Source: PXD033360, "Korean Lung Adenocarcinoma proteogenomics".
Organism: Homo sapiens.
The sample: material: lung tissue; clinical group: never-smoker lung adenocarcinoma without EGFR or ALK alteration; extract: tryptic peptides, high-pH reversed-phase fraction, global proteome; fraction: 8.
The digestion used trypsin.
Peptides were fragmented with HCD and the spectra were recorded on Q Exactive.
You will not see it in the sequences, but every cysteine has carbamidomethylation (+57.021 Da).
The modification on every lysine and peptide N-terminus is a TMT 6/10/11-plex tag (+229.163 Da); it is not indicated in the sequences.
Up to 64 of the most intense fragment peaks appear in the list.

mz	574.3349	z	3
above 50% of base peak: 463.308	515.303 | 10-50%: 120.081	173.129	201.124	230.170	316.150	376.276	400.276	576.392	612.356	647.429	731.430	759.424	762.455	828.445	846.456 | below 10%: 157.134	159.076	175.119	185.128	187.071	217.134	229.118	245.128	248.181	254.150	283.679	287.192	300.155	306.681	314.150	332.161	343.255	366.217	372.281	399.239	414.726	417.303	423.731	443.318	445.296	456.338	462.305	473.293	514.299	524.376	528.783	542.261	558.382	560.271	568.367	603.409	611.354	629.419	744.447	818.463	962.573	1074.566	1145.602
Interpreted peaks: 120.081 [imm. F], 157.134 [internal-AL-28], 159.076 [internal-DA-28], 173.129 [internal-SL-28], 185.128 [internal-AL], 187.071 [internal-DA], 201.124 [internal-SL], 217.134 [internal-PF-28], 229.118 [internal-ID], 230.170 [cleaved tag], 245.128 [internal-PF], 287.192 [b1], 300.155 [internal-LDA], 314.150 [internal-PFS-18], 316.150 [internal-SLD], 332.161 [internal-PFS], 372.281 [a2], 376.276 [y1], 400.276 [b2], 445.296 [y2-18], 463.308 [y2], 515.303 [b3], 558.382 [y3-18], 560.271 [internal-PFSLD], 576.392 [y3], 612.356 [b4], 629.419 [y4-18], 647.429 [y4], 731.430 [a5], 744.447 [y5-18], 759.424 [b5], 762.455 [y5], 818.463 [a6], 828.445 [b6-18], 846.456 [b6], 962.573 [y7], 1074.566 [b8], 1145.602 [b9]
Rank 1: GIDPFSLDALSK (99%)
Chemical formula: C73[13C]8H131N15[15N]2O23; Theoretical neutral mass: 1719.9813 Da; Intensity explained: 90%; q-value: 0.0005; Protein: T-complex protein 1 subunit zeta (CCT6A, P40227); Measured neutral mass: 1719.983 Da